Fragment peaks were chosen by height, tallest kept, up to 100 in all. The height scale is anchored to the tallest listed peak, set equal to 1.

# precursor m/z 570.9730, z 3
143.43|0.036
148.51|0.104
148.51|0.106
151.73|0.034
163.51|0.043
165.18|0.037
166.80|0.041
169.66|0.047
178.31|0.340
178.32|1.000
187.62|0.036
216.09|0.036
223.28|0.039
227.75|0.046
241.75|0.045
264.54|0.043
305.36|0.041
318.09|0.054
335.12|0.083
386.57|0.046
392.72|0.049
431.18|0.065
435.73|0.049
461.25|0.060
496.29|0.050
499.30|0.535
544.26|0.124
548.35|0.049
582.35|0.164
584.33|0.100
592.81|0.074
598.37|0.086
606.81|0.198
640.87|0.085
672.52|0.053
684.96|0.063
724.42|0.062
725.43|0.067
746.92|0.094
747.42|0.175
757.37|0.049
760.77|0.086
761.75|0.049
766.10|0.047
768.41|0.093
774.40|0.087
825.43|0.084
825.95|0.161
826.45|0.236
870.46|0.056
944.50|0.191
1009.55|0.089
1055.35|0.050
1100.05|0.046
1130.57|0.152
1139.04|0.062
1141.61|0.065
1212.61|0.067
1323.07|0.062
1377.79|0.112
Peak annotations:
- y4, 499.30
- y5, 598.37
- y7²⁺, 392.72
- y12²⁺, 584.33
- y13²⁺, 640.87
- z5, 582.35
- z7, 768.41
- z8, 825.43
- z10, 1009.55
- z14, 1377.79
- z15²⁺, 746.92
- b3, 318.09
- b4, 431.18
- b5, 544.26
- b8, 757.37
- b9, 870.46
- b13, 1212.61
- c3, 335.12
- c8, 774.40
- c10, 944.50
- c12, 1130.57
Possible sequences:
#1 DSDLIAAALGDAVPQVR: secure
Theoretical neutral mass: 1709.8948 Da | Share of listed intensity explained: 38% | Bonds covered: 10 of 16 | Observed mass: 1709.897 Da | Order not fixed by the main ion series: D1-S2, D11-A12, P14-R17

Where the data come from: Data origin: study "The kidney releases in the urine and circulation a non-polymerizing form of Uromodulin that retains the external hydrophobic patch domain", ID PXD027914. Sample conditions: organism: Homo sapiens; method: Orbitrap Fusion Lumos, trypsin digest, EThcD. Protein cleavage by trypsin. How were the ions fragmented? By EThcD.